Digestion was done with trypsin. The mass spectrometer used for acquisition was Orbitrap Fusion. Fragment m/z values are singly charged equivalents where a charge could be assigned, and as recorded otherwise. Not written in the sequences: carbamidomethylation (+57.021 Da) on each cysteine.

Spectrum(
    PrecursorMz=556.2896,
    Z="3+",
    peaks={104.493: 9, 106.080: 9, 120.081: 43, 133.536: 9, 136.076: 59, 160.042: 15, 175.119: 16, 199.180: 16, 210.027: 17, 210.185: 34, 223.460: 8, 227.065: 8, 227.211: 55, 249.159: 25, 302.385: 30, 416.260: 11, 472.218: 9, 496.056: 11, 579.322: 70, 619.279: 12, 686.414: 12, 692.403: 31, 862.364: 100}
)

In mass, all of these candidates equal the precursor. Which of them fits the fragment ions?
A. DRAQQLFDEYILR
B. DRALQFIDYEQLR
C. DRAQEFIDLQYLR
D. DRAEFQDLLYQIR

(D)

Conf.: almost certain, 99%
Labelled peaks: 120.081 (imm. F); 136.076 (imm. Y); 175.119 (y1); 416.260 (y3); 472.218 (b4); 579.322 (y4); 619.279 (b5); 692.403 (y5); 862.364 (b7)